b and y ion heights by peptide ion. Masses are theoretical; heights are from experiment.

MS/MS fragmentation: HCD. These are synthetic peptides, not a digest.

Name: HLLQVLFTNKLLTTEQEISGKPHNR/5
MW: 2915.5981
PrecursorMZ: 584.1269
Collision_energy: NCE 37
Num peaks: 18
175.119 35 y1
246.650 9 b4^2
251.150 52 b2
364.234 13 b3
398.215 30 y7^2
454.757 10 y8^2
492.293 51 b4
519.278 12 y9^2
523.274 100 y4
583.307 12 y10^2
591.361 55 b5
647.829 10 y11^2
698.352 12 y12^2
704.445 14 b6
708.390 23 y6
795.422 46 y7
805.418 15 y14^2
908.506 13 y8

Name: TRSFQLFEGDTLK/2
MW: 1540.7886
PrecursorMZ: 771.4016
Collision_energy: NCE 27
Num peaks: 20
147.113 100 y1
258.156 10 b2
260.197 59 y2
361.245 97 y3
476.271 11 y4
533.293 60 y5
620.315 22 b5
641.807 44 b11^2
662.336 29 y6
698.349 11 b12^2
733.399 33 b6
809.404 25 y7
880.468 50 b7
922.488 24 y8
1009.510 81 b8
1066.532 14 b9
1181.559 97 b10
1282.606 64 b11
1284.647 22 y11
1395.690 95 b12

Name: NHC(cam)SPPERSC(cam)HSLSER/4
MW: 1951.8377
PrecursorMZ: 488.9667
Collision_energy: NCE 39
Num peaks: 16
175.119 71 y1
252.109 60 b2
391.194 91 y3
412.140 14 b3
453.214 21 y11^3
485.565 20 y12^3
499.172 11 b4
504.278 63 y4
591.310 86 y5
613.245 9 b10^2
630.791 13 y10^2
679.318 100 y11^2
727.844 54 y12^2
771.360 20 y13^2
851.375 8 y14^2
975.431 9 y8

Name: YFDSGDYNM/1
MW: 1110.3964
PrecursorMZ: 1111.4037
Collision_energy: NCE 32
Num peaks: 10
150.058 6 y1
264.101 38 y2
311.139 78 b2
426.166 100 b3
427.165 8 y3
513.198 18 b4
570.219 11 b5
685.246 54 b6
686.245 5 y6
848.310 6 b7

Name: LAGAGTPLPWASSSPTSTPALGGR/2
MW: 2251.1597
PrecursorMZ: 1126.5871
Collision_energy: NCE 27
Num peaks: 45
175.119 3 y1
185.128 1 b2
232.140 4 y2
242.150 6 b3
289.162 31 y3
313.187 7 b4
370.208 4 b5
402.246 8 y4
471.256 26 b6
473.283 2 y5
568.309 10 b7
570.336 69 y6
671.383 13 y7
681.393 45 b8
758.416 7 y8
778.446 2 b9
786.394 58 y16^2
842.936 2 y17^2
859.463 3 y9
891.463 54 y18^2
941.987 10 y19^2
956.516 47 y10
964.525 6 b10
970.497 7 y20^2
1006.016 2 y21^2
1034.526 13 y22^2
1035.562 15 b11
1043.548 18 y11
1070.045 1 y23^2
1122.594 3 b12
1130.580 18 y12
1209.626 2 b13
1217.612 40 y13
1288.649 28 y14
1296.658 4 b14
1474.729 6 y15
1494.759 2 b16
1571.781 100 y16
1581.791 1 b17
1682.838 3 b18
1684.865 4 y17
1781.918 37 y18
1882.966 1 y19
1939.987 1 y20
1964.012 1 b21